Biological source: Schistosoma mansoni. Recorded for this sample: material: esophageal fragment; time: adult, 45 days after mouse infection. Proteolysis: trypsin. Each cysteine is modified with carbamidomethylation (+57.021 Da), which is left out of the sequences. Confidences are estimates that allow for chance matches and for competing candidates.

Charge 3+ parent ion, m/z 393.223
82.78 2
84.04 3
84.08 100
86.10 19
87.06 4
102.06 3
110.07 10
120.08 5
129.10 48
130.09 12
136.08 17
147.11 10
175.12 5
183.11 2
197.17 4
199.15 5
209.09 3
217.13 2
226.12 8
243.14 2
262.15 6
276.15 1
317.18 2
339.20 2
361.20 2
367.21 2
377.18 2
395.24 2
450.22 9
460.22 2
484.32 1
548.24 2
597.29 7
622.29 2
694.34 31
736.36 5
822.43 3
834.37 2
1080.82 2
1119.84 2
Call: KLNKPFSSEK
Confidence: 0.95
Lower-ranked matches: none found
Elemental formula: C53H88N14O16; Calculated mass: 1176.6503 Da; Residues the ladder does not order: K1-N3
Fragment matches: 84.04 immonium E-H2O; 84.08 immonium K-NH3; 86.10 immonium L/I; 87.06 immonium N; 102.06 immonium E; 120.08 immonium F; 129.10 y1-H2O; 130.09 y1-NH3; 147.11 y1; 276.15 y2; 339.20 b3-NH3; 450.22 y4; 484.32 b4; 548.24 int PFSSE; 597.29 y5; 694.34 y6; 822.43 y7